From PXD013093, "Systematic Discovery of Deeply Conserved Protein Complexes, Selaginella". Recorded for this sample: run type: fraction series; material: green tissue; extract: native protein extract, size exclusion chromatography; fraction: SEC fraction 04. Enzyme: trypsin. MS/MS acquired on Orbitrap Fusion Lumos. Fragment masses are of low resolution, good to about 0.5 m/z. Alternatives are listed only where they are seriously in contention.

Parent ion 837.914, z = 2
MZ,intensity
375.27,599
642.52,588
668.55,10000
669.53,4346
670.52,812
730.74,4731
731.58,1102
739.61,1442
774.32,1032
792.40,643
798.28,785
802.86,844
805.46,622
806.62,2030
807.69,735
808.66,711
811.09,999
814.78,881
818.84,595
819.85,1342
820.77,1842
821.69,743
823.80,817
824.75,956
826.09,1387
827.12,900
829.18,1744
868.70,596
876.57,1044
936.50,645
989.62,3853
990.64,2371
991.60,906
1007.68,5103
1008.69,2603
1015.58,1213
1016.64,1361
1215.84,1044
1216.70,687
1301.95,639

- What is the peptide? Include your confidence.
  1. AGSPFSLM[+15.9949]EAPPVEAR (99%)

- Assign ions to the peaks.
  y3 = 375.27; b7-18 = 642.52; y6 = 668.55; y6 isotope = 669.53; y13^2 = 730.74; y7 = 739.61; y14^2 = 774.32; y15^2 = 802.86; precursor-18^2 = 829.18; y8 = 868.70; b9 = 936.50; b10-18 = 989.62; b10-18 isotope = 990.64; b10 = 1007.68; b10 isotope = 1008.69; y9 = 1015.58; y11 = 1215.84; y11 isotope = 1216.70